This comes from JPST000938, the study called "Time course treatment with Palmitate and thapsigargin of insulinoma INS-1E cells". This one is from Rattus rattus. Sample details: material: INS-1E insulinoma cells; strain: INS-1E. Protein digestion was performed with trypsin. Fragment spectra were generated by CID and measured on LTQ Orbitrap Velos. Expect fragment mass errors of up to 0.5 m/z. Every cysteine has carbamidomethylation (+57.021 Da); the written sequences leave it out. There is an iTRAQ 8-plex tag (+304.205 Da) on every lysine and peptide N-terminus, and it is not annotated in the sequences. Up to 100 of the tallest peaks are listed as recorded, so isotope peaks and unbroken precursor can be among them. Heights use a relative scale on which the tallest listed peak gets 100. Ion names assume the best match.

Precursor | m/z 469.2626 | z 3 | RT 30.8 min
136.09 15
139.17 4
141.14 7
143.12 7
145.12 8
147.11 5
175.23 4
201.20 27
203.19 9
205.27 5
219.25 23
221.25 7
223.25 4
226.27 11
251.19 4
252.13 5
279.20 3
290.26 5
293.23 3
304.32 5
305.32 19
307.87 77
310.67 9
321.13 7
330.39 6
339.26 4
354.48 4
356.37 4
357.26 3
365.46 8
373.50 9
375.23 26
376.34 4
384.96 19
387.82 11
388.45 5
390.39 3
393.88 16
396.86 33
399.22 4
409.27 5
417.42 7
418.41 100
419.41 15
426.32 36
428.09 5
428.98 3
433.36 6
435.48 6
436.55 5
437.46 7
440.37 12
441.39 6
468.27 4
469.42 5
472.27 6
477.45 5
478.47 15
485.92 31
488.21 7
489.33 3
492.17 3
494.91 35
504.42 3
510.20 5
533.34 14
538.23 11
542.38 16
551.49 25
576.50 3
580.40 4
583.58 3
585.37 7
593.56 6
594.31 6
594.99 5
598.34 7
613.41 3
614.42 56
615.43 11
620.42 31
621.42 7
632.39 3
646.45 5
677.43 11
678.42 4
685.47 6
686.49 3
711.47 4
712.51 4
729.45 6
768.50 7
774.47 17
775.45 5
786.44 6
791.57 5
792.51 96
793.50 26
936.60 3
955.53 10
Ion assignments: 226.27 y1^2+ | 614.42 y2 | 307.87 y2^2+ | 729.45 y3 | 365.46 y3^2+ | 786.44 y4 | 393.88 y4^2+ | 494.91 y6^2+ | 418.41 b1 | 533.34 b2 | 620.42 b3 | 677.43 b4 | 792.51 b5 | 396.86 b5^2+ | 955.53 b6 | 478.47 b6^2+ | 433.36 y1-H2O | 711.47 y3-H2O | 384.96 y4-H2O^2+ | 485.92 y6-H2O^2+ | 774.47 b5-H2O | 387.82 b5-H2O^2+ | 390.39 a1 | 136.09 immonium Y | 419.41 b1 isotope | 615.43 y2 isotope | 621.42 b3 isotope | 678.42 b4 isotope | 793.50 b5 isotope
Call: LN(+0.98)SGDYK
Assignment confidence: high, 98%
Mods: deamidation on N2; Molecular formula: C48[13C]14H100N14[15N]2O20; Monoisotopic mass: 1404.7710 Da; Precursor mass error: -3.6 ppm; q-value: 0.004; Protein match: Staphylococcal nuclease domain-containing protein 1 (Snd1, Q66X93); Protein positions: 359-365; Measured neutral mass: 1404.766 Da; Order taken from the database: none